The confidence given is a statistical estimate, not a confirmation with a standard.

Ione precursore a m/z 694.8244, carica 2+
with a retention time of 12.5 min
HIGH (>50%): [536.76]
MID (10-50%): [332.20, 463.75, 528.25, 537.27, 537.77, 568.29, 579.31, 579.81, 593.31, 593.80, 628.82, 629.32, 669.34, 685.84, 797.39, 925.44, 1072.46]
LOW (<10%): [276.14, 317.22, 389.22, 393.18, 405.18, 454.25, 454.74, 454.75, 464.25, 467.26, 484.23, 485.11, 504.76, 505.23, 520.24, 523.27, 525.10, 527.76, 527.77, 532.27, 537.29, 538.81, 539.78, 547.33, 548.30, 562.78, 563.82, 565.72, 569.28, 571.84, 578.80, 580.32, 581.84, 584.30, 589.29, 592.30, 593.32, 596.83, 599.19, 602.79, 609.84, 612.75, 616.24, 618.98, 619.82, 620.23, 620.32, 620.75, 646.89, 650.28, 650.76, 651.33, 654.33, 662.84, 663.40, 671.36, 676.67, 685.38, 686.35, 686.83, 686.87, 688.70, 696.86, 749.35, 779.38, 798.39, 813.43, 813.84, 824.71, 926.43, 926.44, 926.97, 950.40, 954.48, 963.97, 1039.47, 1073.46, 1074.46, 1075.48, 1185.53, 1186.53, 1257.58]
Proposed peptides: {"THLDTTQQM(ox)IAN": "confident, 99%"}
Modifications: oxidation on M9; Theoretical neutral mass: 1387.6402 Da; Cleavages seen: 8 of 11; Source protein: Dynactin subunit 2 (DCTN2, Q13561); Protein's organism: Homo sapiens; Neutral mass: 1387.634 Da; Specificity: one end was not made by the enzyme; Stretches of unproven order: T1-D4
Ion assignments:
* 317.22 = y3
* 464.25 = y4
* 592.30 = y5
* 467.26 = b4
* 568.29 = b5
* 669.34 = b6
* 797.39 = b7
* 925.44 = b8
* 1072.46 = b9
* 536.76 = b9++
* 1185.53 = b10
* 593.31 = b10++
* 628.82 = b11++
* 651.33 = b6-H2O
* 779.38 = b7-H2O
* 685.84 = prec-H2O++
* 569.28 = b5 isotope
* 798.39 = b7 isotope
* 926.43 = b8 isotope
* 1073.46 = b9 isotope
* 1186.53 = b10 isotope

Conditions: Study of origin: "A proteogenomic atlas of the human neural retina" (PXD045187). The origin of the sample is Homo sapiens. Recorded for this sample: material: neural retina; clinical group: healthy (no visual impairment). Cleaved with chymotrypsin. The data come from timsTOF Pro 2. Fragments were measured at unit resolution, so match them within 0.5 m/z.